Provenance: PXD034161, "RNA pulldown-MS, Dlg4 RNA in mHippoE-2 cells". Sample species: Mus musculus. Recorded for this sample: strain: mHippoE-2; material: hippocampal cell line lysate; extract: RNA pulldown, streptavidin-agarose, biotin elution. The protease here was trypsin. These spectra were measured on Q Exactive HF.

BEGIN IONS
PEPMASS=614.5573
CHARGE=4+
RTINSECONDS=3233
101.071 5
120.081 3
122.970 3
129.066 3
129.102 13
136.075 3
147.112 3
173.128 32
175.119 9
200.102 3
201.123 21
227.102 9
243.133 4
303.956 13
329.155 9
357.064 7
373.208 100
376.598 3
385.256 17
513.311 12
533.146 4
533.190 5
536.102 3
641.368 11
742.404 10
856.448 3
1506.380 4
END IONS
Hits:
1. SLAGQDQEEQKLEQETQQPLR | 0.90
Elemental formula: C101H167N31O40
Theoretical neutral mass: 2454.1987 Da
Precursor mass error: +0.6 ppm
Share of listed intensity explained: 34%
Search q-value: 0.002
Organism: Mus musculus
Precursor neutral mass: 2454.200 Da
Stretches of unproven order: S1-L2, A3-T16, P19-L20
Marked peaks: y1 +R at 175.119 | y3 +PL at 385.256 | y4 +Q at 513.311 | y5 +Q at 641.368 | b2 +SL at 201.123 | a2 at 173.128 | immonium Q at 101.071